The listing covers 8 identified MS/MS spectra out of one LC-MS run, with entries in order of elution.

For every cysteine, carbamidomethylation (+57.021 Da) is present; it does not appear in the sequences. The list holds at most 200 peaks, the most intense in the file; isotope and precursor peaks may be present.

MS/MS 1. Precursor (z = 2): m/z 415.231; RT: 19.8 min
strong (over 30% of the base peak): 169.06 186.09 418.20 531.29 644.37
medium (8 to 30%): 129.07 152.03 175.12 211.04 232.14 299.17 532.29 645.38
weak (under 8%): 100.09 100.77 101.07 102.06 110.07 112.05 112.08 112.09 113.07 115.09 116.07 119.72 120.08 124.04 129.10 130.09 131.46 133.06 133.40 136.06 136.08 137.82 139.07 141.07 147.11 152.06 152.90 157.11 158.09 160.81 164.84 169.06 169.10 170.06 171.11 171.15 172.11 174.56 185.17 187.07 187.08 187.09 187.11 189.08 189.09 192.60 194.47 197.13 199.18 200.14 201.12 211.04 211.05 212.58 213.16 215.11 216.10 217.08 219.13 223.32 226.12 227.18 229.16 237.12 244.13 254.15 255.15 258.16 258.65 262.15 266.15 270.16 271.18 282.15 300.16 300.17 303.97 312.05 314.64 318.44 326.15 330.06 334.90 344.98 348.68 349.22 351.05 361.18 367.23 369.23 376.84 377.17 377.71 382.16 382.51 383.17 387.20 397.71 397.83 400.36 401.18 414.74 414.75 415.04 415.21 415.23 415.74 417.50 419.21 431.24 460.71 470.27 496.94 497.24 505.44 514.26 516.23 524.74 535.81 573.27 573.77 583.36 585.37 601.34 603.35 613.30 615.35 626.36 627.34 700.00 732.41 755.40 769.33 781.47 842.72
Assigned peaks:
175.12 → y1 +R
232.14 → y2 +G
361.18 → y3 +E
418.20 → y4 +G
531.29 → y5 +I
266.15 → y5(2+)
644.37 → y6 +I
186.09 → b2 +GQ
299.17 → b3 +I
157.11 → y1-H2O
215.11 → y2-NH3
401.18 → y4-NH3
514.26 → y5-NH3
626.36 → y6-H2O
627.34 → y6-NH3
755.40 → y7-NH3
377.71 → y7-H2O(2+)
169.06 → b2-NH3
282.15 → b3-NH3
158.09 → a2
271.18 → a3
415.23 → parent(2+)
171.11 → IG internal
187.07 → GE internal
199.18 → II-CO internal
227.18 → II internal
300.16 → IGE internal
101.07 → immonium Q
102.06 → immonium E
112.09 → immonium R-NH3
170.06 → b2-NH3 iso1
187.09 → b2 iso1
300.17 → b3 iso1
419.21 → y4 iso1
532.29 → y5 iso1
645.38 → y6 iso1
Best match: GQIIGEGR
Chance of being right: 0.99
Theoretical neutral mass: 828.4454 Da

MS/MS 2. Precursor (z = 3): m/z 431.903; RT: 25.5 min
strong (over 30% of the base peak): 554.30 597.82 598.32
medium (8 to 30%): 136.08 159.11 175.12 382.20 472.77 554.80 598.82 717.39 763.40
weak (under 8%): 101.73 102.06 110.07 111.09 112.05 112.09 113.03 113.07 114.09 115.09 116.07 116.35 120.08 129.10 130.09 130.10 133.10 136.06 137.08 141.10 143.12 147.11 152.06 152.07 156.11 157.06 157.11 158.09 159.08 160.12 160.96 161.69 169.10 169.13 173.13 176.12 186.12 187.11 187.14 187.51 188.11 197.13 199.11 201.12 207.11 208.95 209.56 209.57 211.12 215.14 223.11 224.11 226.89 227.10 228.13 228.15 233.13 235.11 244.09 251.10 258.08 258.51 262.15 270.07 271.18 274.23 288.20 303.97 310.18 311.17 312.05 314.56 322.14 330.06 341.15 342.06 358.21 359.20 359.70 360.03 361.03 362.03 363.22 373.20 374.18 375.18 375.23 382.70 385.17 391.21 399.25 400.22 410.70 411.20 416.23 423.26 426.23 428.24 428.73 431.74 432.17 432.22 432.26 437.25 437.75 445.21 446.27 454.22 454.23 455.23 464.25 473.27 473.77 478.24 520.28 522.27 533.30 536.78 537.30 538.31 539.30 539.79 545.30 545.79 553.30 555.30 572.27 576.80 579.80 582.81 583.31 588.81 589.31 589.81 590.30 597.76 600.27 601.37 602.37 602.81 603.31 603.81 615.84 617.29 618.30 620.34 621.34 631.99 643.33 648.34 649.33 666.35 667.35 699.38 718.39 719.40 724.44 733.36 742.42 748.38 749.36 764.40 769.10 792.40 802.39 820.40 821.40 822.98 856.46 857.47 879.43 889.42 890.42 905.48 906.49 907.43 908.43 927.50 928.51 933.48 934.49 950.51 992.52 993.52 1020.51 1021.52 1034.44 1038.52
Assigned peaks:
175.12 → y1 +R
288.20 → y2 +I
375.23 → y3 +S
446.27 → y4 +A
533.30 → y5 +S
620.34 → y6 +S
717.39 → y7 +P
359.20 → y7(2+)
437.25 → y8(2+) +R
472.77 → y9(2+) +A
554.30 → y10(2+) +Y
597.82 → y11(2+) +S
187.11 → b2 +VS
157.11 → y1-H2O
158.09 → y1-NH3
271.18 → y2-NH3
358.21 → y3-NH3
699.38 → y7-H2O
856.46 → y8-NH3
428.24 → y8-H2O(2+)
428.73 → y8-NH3(2+)
927.50 → y9-NH3
464.25 → y9-NH3(2+)
545.30 → y10-H2O(2+)
545.79 → y10-NH3(2+)
588.81 → y11-H2O(2+)
169.10 → b2-H2O
159.11 → a2
159.08 → SA internal
173.13 → SI-CO internal
201.12 → SI internal
207.11 → YA-CO internal
223.11 → SY-CO internal
228.15 → AR internal
235.11 → YA internal
251.10 → SY internal
322.14 → SYA internal
391.21 → YAR internal
478.24 → SYAR internal
112.09 → immonium R-NH3
136.08 → immonium Y
137.08 → immonium Y iso1
160.12 → a2 iso1
176.12 → y1 iso1
188.11 → b2 iso1
224.11 → SY-CO internal iso1
359.70 → y7(2+) iso1
437.75 → y8(2+) iso1
473.27 → y9(2+) iso1
473.77 → y9(2+) iso2
554.80 → y10(2+) iso1
555.30 → y10(2+) iso2
589.31 → y11-H2O(2+) iso1
589.81 → y11-H2O(2+) iso2
598.32 → y11(2+) iso1
598.82 → y11(2+) iso2
621.34 → y6 iso1
718.39 → y7 iso1
719.40 → y7 iso2
857.47 → y8-NH3 iso1
928.51 → y9-NH3 iso1
Best match: VSYARPSSASIR
Chance of being right: 0.99
Theoretical neutral mass: 1292.6837 Da
Probably mixed in: VPENIYK, charge 2, m/z 431.74; its peaks: y1 147.11, b2 197.13, y2 310.18, y3 423.26, y4 537.30, b5 553.30, y5 666.35, y6 763.40

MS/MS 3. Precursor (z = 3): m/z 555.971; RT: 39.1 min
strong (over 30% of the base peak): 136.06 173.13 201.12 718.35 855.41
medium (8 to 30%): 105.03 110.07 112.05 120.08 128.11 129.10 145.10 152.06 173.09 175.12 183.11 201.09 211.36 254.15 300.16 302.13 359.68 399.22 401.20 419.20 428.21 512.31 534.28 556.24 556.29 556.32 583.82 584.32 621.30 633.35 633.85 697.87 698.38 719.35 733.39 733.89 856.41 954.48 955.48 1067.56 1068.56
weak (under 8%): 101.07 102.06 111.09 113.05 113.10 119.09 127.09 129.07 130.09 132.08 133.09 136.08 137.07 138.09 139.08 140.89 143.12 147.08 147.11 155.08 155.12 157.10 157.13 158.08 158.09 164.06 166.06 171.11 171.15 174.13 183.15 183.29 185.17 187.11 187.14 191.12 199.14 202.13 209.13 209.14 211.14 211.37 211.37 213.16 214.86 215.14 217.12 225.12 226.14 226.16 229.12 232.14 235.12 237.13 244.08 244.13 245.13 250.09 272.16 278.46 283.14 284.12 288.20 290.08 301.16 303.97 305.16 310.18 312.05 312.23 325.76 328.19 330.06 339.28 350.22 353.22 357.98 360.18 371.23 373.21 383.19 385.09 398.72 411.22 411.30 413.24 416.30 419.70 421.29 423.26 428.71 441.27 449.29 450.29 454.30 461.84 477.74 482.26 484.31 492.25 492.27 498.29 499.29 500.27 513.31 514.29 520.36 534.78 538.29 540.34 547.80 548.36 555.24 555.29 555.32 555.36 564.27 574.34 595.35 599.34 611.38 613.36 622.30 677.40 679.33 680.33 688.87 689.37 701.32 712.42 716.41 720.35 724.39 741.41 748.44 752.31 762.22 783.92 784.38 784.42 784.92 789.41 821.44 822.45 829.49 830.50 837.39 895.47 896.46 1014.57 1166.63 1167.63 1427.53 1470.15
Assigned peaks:
175.12 → y1 +R
564.27 → y6
621.30 → y7 +G
718.35 → y8 +P
359.68 → y8(2+)
855.41 → y9 +H
428.21 → y9(2+)
954.48 → y10 +V
477.74 → y10(2+)
1067.56 → y11 +L
534.28 → y11(2+)
1166.63 → y12 +V
583.82 → y12(2+)
633.35 → y13(2+) +V
697.87 → y14(2+) +E
733.39 → y15(2+) +A
783.92 → y16(2+) +T
201.12 → b2 +VT
272.16 → b3 +A
401.20 → b4 +E
500.27 → b5 +V
599.34 → b6 +V
712.42 → b7 +L
158.09 → y1-NH3
701.32 → y8-NH3
837.39 → y9-H2O
419.20 → y9-H2O(2+)
688.87 → y14-H2O(2+)
724.39 → y15-H2O(2+)
183.11 → b2-H2O
254.15 → b3-H2O
383.19 → b4-H2O
482.26 → b5-H2O
173.13 → a2
373.21 → a4
127.09 → PG-CO internal
145.10 → TA-CO internal
155.08 → PG internal
171.15 → VV-CO internal
173.09 → TA internal
185.17 → VL-CO internal
199.14 → VV internal
201.09 → AE internal
209.14 → VH-CO internal
213.16 → VL internal
229.12 → EV internal
235.12 → HP internal
237.13 → VH internal
284.12 → TAE-H2O internal
300.16 → AEV internal
302.13 → TAE internal
310.18 → EVV-H2O internal
312.23 → VVL internal
328.19 → EVV internal
350.22 → LVH internal
399.22 → AEVV internal
411.30 → VVLV internal
441.27 → EVVL internal
449.29 → VLVH internal
102.06 → immonium E
110.07 → immonium H
174.13 → a2 iso1
202.13 → b2 iso1
301.16 → AEV internal iso1
360.18 → y8(2+) iso1
419.70 → y9-H2O(2+) iso1
428.71 → y9(2+) iso1
450.29 → VLVH internal iso1
534.78 → y11(2+) iso1
584.32 → y12(2+) iso1
622.30 → y7 iso1
633.85 → y13(2+) iso1
698.38 → y14(2+) iso1
719.35 → y8 iso1
720.35 → y8 iso2
733.89 → y15(2+) iso1
784.42 → y16(2+) iso1
784.92 → y16(2+) iso2
856.41 → y9 iso1
955.48 → y10 iso1
1068.56 → y11 iso1
1167.63 → y12 iso1
Best match: VTAEVVLVHPGGGSTSR
Chance of being right: 0.99
Theoretical neutral mass: 1664.8846 Da

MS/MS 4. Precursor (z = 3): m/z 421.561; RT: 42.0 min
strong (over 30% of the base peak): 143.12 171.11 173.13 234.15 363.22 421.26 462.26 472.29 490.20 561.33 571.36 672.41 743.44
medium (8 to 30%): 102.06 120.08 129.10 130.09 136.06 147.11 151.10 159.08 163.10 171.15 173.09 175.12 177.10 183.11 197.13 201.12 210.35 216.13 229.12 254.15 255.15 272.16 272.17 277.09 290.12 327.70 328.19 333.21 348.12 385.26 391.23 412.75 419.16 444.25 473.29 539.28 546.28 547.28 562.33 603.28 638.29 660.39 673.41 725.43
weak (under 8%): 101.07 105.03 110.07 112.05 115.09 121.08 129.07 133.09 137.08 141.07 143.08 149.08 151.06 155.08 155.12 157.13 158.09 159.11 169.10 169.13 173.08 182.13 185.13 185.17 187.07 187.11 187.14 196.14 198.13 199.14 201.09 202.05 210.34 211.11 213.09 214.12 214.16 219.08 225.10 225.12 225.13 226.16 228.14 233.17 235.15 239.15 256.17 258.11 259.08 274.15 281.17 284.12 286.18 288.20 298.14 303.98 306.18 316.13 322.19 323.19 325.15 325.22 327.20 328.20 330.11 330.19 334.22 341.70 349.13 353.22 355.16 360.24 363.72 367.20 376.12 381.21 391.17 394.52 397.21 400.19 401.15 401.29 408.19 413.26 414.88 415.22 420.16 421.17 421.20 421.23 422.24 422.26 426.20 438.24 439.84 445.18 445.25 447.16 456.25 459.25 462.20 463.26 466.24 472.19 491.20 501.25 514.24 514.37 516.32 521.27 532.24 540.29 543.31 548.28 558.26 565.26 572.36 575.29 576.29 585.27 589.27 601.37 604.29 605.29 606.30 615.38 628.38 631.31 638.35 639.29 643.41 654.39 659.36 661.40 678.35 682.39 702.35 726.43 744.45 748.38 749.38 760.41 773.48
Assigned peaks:
147.11 → y1 +K
234.15 → y2 +S
333.21 → y3 +V
462.26 → y4 +E
561.33 → y5 +V
281.17 → y5(2+)
660.39 → y6 +V
773.48 → y7 +L
143.08 → b2 +AA
290.12 → b3 +M(ox)
419.16 → b4 +E
490.20 → b5 +A
603.28 → b6 +L
702.35 → b7 +V
129.10 → y1-H2O
130.09 → y1-NH3
216.13 → y2-H2O
444.25 → y4-H2O
543.31 → y5-H2O
272.16 → y5-H2O(2+)
322.19 → y6-NH3(2+)
355.16 → b4-CH4SO
401.15 → b4-H2O
426.20 → b5-CH4SO
472.19 → b5-H2O
539.28 → b6-CH4SO
585.27 → b6-H2O
638.35 → b7-CH4SO
115.09 → a2
391.17 → a4
462.20 → a5
575.29 → a6
328.19 → VVE internal
330.11 → AM(ox)E-H2O internal
348.12 → AM(ox)E internal
415.22 → VEVS internal
102.06 → immonium E
235.15 → y2 iso1
334.22 → y3 iso1
349.13 → AM(ox)E internal iso1
420.16 → b4 iso1
445.25 → y4-H2O iso1
463.26 → y4 iso1
491.20 → b5 iso1
540.29 → b6-CH4SO iso1
562.33 → y5 iso1
576.29 → a6 iso1
604.29 → b6 iso1
605.29 → b6 iso2
661.40 → y6 iso1
Best match: AAM(ox)EALVVEVSK
Chance of being right: 0.99
Theoretical neutral mass: 1261.6588 Da

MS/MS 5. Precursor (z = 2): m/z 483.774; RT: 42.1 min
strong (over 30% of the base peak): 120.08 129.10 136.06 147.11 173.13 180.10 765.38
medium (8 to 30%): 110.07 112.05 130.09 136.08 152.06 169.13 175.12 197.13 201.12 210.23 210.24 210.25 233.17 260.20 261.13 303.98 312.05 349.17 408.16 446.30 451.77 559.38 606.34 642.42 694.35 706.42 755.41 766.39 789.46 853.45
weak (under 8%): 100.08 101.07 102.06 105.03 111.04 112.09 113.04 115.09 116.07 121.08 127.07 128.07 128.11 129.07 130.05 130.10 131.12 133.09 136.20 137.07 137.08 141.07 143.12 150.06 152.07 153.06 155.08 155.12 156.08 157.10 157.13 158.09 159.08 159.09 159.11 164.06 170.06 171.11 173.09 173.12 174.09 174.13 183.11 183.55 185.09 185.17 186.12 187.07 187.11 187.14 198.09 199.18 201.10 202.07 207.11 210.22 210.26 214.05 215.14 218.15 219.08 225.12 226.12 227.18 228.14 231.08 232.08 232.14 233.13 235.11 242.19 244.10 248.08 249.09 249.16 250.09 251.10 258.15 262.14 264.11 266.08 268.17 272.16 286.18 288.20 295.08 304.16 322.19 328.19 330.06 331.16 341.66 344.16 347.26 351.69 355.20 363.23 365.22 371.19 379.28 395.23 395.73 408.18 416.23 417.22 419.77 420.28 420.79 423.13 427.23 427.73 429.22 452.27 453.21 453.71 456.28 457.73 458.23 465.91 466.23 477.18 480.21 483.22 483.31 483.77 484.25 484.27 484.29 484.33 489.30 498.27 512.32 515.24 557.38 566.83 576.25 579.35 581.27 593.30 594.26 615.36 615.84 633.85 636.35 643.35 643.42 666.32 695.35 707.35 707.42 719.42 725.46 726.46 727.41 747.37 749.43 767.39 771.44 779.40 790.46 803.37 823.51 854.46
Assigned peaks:
147.11 → y1 +K
260.20 → y2 +L
446.30 → y4 +SV
559.38 → y5 +L
706.42 → y6 +M(ox)
853.45 → y7 +M(ox)
427.23 → y7(2+)
261.13 → b2 +IM(ox)
408.16 → b3 +M(ox)
707.35 → b6 +LSV
129.10 → y1-H2O
130.09 → y1-NH3
242.19 → y2-H2O
215.14 → y4-NH3(2+)
642.42 → y6-CH4SO
789.46 → y7-CH4SO
395.23 → y7-CH4SO(2+)
197.13 → b2-CH4SO
344.16 → b3-CH4SO
643.35 → b6-CH4SO
233.13 → a2
451.77 → parent-CH4SO(2+)
483.77 → parent(2+)
427.73 → y7(2+) iso1
452.27 → parent-CH4SO(2+) iso1
484.27 → parent(2+) iso1
643.42 → y6-CH4SO iso1
707.42 → y6 iso1
790.46 → y7-CH4SO iso1
854.46 → y7 iso1
Best match: IM(ox)M(ox)LSVLK
Chance of being right: 0.90
Theoretical neutral mass: 965.5290 Da

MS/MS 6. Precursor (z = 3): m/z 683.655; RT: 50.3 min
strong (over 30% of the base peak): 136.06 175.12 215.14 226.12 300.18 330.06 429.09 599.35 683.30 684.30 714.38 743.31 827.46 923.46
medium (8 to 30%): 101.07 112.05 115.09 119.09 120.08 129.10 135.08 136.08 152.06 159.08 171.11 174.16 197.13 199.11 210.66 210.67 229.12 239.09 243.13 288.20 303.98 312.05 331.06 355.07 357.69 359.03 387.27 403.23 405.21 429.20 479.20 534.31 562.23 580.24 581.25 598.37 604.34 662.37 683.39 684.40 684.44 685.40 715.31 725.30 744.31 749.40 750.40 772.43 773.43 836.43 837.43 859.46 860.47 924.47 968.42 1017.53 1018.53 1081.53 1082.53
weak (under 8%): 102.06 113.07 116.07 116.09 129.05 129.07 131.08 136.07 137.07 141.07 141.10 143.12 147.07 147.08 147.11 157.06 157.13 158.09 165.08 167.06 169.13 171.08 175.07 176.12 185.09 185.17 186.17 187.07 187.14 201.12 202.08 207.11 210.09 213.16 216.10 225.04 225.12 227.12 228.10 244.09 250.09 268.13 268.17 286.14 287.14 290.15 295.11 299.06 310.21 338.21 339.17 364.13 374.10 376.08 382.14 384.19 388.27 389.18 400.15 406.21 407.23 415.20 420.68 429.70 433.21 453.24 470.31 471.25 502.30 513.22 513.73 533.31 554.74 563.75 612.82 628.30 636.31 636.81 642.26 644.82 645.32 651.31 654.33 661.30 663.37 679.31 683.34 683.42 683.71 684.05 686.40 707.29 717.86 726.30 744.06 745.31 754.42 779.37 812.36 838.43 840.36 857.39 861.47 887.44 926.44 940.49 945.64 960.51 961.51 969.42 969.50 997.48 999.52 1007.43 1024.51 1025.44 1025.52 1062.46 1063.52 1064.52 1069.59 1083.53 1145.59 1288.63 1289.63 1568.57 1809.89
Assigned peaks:
175.12 → y1 +R
288.20 → y2 +L
387.27 → y3 +V
534.31 → y4 +M(ox)
662.37 → y5 +Q
749.40 → y6 +S
836.43 → y7 +S
923.46 → y8 +S
1024.51 → y9 +T
1081.53 → y10 +G
199.11 → b2 +TP
286.14 → b3 +S
433.21 → b4 +F
580.24 → b5 +M(ox)
743.31 → b6 +Y
840.36 → b7 +P
968.42 → b8 +Q
1025.44 → b9 +G
158.09 → y1-NH3
470.31 → y4-CH4SO
598.37 → y5-CH4SO
685.40 → y6-CH4SO
772.43 → y7-CH4SO
859.46 → y8-CH4SO
960.51 → y9-CH4SO
1017.53 → y10-CH4SO
1063.52 → y10-H2O
1145.59 → y11-CH4SO
1288.63 → y12-H2O
644.82 → y12-H2O(2+)
268.13 → b3-H2O
415.20 → b4-H2O
562.23 → b5-H2O
679.31 → b6-CH4SO
725.30 → b6-H2O
1007.43 → b9-H2O
171.11 → a2
715.31 → a6
812.36 → a7
287.14 → QGT internal
364.13 → SFM(ox)-H2O internal
382.14 → SFM(ox) internal
384.19 → PQGT internal
389.18 → YPQ internal
479.20 → PSFM(ox) internal
642.26 → PSFM(ox)Y internal
101.07 → immonium Q
120.08 → immonium F
136.08 → immonium Y
176.12 → y1 iso1
388.27 → y3 iso1
581.25 → b5 iso1
645.32 → y12-H2O(2+) iso1
663.37 → y5 iso1
686.40 → y6-CH4SO iso1
726.30 → b6-H2O iso1
744.31 → b6 iso1
745.31 → b6 iso2
750.40 → y6 iso1
773.43 → y7-CH4SO iso1
837.43 → y7 iso1
838.43 → y7 iso2
860.47 → y8-CH4SO iso1
861.47 → y8-CH4SO iso2
924.47 → y8 iso1
961.51 → y9-CH4SO iso1
969.42 → b8 iso1
1018.53 → y10-CH4SO iso1
1064.52 → y10-H2O iso1
1082.53 → y10 iso1
1083.53 → y10 iso2
1289.63 → y12-H2O iso1
Best match: TPSFM(ox)YPQGTSSSQM(ox)VLR
Chance of being right: 0.99
Theoretical neutral mass: 2047.9343 Da

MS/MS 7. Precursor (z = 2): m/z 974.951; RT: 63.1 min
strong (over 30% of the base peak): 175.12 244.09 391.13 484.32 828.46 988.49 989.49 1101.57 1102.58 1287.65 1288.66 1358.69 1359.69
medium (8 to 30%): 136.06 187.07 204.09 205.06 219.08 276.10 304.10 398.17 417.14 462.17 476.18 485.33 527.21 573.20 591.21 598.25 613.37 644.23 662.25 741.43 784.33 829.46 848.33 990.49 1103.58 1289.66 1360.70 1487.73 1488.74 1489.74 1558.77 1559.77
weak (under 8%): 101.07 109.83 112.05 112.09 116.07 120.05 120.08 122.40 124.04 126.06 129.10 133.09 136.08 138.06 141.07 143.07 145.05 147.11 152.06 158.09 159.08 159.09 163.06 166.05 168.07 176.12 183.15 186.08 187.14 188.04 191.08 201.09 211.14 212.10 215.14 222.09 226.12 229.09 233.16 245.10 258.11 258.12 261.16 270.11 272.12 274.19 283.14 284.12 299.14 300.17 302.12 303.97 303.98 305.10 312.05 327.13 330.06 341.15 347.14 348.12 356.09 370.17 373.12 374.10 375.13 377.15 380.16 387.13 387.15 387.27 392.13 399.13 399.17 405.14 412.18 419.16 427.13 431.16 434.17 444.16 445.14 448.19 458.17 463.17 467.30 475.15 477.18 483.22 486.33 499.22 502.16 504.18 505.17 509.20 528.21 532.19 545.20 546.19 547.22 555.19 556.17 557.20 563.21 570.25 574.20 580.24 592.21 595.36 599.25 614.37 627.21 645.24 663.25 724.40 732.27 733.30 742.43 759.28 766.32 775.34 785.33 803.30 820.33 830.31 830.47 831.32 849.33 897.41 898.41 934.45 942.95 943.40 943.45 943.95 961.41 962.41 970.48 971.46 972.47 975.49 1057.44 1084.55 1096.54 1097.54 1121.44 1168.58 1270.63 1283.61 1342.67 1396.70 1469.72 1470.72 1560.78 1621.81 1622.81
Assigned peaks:
175.12 → y1 +R
274.19 → y2 +V
387.27 → y3 +L
484.32 → y4 +P
613.37 → y5 +E
741.43 → y6 +Q
828.46 → y7 +S
988.49 → y8 +C
1101.57 → y9 +L
1287.65 → y10 +W
1358.69 → y11 +A
1487.73 → y12 +E
1558.77 → y13 +A
187.07 → b2 +DA
244.09 → b3 +G
391.13 → b4 +M(ox)
462.17 → b5 +A
591.21 → b6 +E
662.25 → b7 +A
848.33 → b8 +W
961.41 → b9 +L
1121.44 → b10 +C
158.09 → y1-NH3
467.30 → y4-NH3
595.36 → y5-H2O
724.40 → y6-NH3
970.48 → y8-H2O
971.46 → y8-NH3
1084.55 → y9-NH3
1270.63 → y10-NH3
1469.72 → y12-H2O
327.13 → b4-CH4SO
373.12 → b4-H2O
398.17 → b5-CH4SO
444.16 → b5-H2O
527.21 → b6-CH4SO
573.20 → b6-H2O
598.25 → b7-CH4SO
644.23 → b7-H2O
784.33 → b8-CH4SO
830.31 → b8-H2O
897.41 → b9-CH4SO
943.40 → b9-H2O
1057.44 → b10-CH4SO
159.08 → a2
434.17 → a5
563.21 → a6
820.33 → a8
942.95 → parent-CH4SO(2+)
183.15 → PL-CO internal
191.08 → M(ox)A-CO internal
201.09 → AE internal
205.06 → GM(ox) internal
211.14 → PL internal
219.08 → M(ox)A internal
258.11 → QE internal
258.12 → AW internal
272.12 → AEA internal
276.10 → AGM(ox) internal
347.14 → AGM(ox)A internal
348.12 → M(ox)AE internal
405.14 → GM(ox)AE internal
419.16 → M(ox)AEA internal
505.17 → CSQE internal
101.07 → immonium Q
112.09 → immonium R-NH3
159.09 → immonium W
176.12 → y1 iso1
245.10 → b3 iso1
392.13 → b4 iso1
399.17 → b5-CH4SO iso1
463.17 → b5 iso1
485.33 → y4 iso1
486.33 → y4 iso2
528.21 → b6-CH4SO iso1
574.20 → b6-H2O iso1
592.21 → b6 iso1
599.25 → b7-CH4SO iso1
614.37 → y5 iso1
645.24 → b7-H2O iso1
663.25 → b7 iso1
742.43 → y6 iso1
785.33 → b8-CH4SO iso1
829.46 → y7 iso1
830.47 → y7 iso2
831.32 → b8-H2O iso1
849.33 → b8 iso1
898.41 → b9-CH4SO iso1
943.45 → parent-CH4SO(2+) iso1
943.95 → parent-CH4SO(2+) iso2
962.41 → b9 iso1
972.47 → y8-NH3 iso1
989.49 → y8 iso1
990.49 → y8 iso2
1102.58 → y9 iso1
1103.58 → y9 iso2
1288.66 → y10 iso1
1289.66 → y10 iso2
1359.69 → y11 iso1
1360.70 → y11 iso2
1470.72 → y12-H2O iso1
1488.74 → y12 iso1
1489.74 → y12 iso2
1559.77 → y13 iso1
1560.78 → y13 iso2
Best match: DAGM(ox)AEAWLCSQEPLVR
Chance of being right: 0.99
Theoretical neutral mass: 1947.8819 Da

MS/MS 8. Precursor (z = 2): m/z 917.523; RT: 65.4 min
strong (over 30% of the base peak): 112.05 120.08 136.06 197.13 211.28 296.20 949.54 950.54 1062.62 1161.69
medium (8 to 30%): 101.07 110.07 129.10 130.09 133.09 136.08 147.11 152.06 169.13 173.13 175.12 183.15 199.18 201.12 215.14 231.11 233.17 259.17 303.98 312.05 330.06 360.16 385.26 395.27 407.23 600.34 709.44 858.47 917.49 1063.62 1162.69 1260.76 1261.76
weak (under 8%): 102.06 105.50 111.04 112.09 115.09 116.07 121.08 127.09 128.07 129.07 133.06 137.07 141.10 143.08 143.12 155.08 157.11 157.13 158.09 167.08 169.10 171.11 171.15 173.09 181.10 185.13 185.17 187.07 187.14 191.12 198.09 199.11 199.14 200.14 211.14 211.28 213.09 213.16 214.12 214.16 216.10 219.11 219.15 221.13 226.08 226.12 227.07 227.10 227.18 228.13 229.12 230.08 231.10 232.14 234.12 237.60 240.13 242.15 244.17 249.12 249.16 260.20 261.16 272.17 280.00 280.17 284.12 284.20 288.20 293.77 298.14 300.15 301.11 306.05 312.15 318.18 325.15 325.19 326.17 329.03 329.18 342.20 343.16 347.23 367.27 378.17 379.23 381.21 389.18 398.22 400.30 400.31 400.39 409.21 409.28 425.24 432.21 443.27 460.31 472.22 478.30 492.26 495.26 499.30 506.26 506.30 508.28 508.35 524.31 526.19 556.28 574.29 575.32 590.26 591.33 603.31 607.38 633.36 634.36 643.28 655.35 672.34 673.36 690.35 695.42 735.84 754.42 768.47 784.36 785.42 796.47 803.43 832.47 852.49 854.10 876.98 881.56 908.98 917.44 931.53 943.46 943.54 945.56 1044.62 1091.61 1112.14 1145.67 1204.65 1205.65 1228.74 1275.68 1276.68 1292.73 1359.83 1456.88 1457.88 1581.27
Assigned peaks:
147.11 → y1 +K
260.20 → y2 +L
347.23 → y3 +S
460.31 → y4 +L
607.38 → y5 +F
852.49 → y8 +SGT
949.54 → y9 +P
1062.62 → y10 +L
1161.69 → y11 +V
1260.76 → y12 +V
1359.83 → y13 +V
1456.88 → y14 +P
249.12 → b2 +FT
378.17 → b3 +E
574.29 → b5 +PV
673.36 → b6 +V
129.10 → y1-H2O
130.09 → y1-NH3
931.53 → y9-H2O
1044.62 → y10-H2O
231.11 → b2-H2O
360.16 → b3-H2O
556.28 → b5-H2O
655.35 → b6-H2O
754.42 → b7-H2O
221.13 → a2
296.20 → PVV internal
326.17 → EPV internal
343.16 → PSGT internal
395.27 → PVVV internal
409.28 → VVLP internal
425.24 → EPVV internal
508.35 → PVVVL internal
603.31 → PSGTFL internal
102.06 → immonium E
120.08 → immonium F
121.08 → immonium F iso1
950.54 → y9 iso1
1063.62 → y10 iso1
1162.69 → y11 iso1
1261.76 → y12 iso1
1457.88 → y14 iso1
Best match: FTEPVVVLPSGTFLSLK
Chance of being right: 0.99
Theoretical neutral mass: 1833.0288 Da

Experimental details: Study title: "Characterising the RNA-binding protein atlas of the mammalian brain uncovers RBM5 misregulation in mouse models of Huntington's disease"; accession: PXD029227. The sample is from Mus musculus. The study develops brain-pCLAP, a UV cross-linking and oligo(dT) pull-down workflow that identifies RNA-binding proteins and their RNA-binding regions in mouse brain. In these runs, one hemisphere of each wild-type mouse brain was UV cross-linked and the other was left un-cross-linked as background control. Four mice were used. The sample: material: brain hemisphere dissociated cells; genotype: wild type (R6/2 littermate); treatment: UV cross-linked (254 nm); extract: oligo(dT) pull-down of RNA-bound peptides; method: Q Exactive HF, C18 nanoLC, DDA. Proteolytic enzyme: trypsin. Note that fragmentation was by HCD.